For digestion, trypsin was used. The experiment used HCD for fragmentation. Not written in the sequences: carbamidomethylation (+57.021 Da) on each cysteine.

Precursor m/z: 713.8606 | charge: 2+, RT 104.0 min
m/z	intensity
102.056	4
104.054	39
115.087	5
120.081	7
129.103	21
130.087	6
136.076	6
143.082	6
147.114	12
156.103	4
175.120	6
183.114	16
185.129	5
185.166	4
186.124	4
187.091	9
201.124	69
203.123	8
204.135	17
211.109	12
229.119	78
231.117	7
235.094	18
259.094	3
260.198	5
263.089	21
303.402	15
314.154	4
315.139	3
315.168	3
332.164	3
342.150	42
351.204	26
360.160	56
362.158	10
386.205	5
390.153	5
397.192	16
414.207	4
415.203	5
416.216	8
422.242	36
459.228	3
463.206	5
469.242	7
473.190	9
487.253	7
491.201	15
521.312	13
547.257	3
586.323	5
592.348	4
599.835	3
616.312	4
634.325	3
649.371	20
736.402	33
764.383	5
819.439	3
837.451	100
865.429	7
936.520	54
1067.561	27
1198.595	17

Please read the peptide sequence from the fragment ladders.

Precursor record: m/z 713.8606 | charge 2+ | neutral mass 1425.707 Da.

Starting from water plus a proton (19.018), the y series reads from the C-terminus:
y1 147.114: +128.096 = K
y2 204.135: +57.021 = G
y3 351.204: +147.069 = F
y4 422.242: +71.038 = A
y5 521.312: +99.070 = V
y6 592.348: +71.036 = A
y7 649.371: +57.023 = G
y8 736.402: +87.031 = S
y9 837.451: +101.049 = T
y10 936.520: +99.069 = V
y11 1067.561: +131.041 = M
y12 1198.595: +131.034 = M
Last y -> MH+ (whole peptide): 228.12 = a gap consistent with D + L/I, or E + V

b ions in order from the N-terminus, measured from a proton (1.007):
b2 229.119: +228.112 = a gap consistent with D + L/I, or E + V, or M + P
b3 360.160: +131.041 = M
b4 491.201: +131.041 = M

So far the sequence reads [228.112]MMVTSGAVAFGK, with masses in place of the unread parts.

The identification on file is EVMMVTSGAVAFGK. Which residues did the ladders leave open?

- EV: calculated 228.111, observed 228.112
The peptide's calculated mass is 1425.700 Da.

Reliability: 0.99
Annotated peaks: {"a1": 102.056, "immonium M": 104.054, "immonium F": 120.081, "y1-H2O": 129.103, "y1-NH3": 130.087, "y1": 147.114, "y2-H2O": 186.124, "a2": 201.124, "internal VM-CO": 203.123, "y2": 204.135, "b2-H2O": 211.109, "b2": 229.119, "internal VM": 231.117, "internal MM-CO": 235.094, "internal MM": 263.089, "internal SGAV": 315.168, "a3": 332.164, "b3-H2O": 342.150, "y3": 351.204, "b3": 360.160, "internal VMM": 362.158, "y4": 422.242, "a4": 463.206, "b4-H2O": 473.190, "b4": 491.201, "y5": 521.312, "y6": 592.348, "y7": 649.371, "y8": 736.402, "y9-H2O": 819.439, "y9": 837.451, "y10": 936.520, "y11": 1067.561, "y12": 1198.595}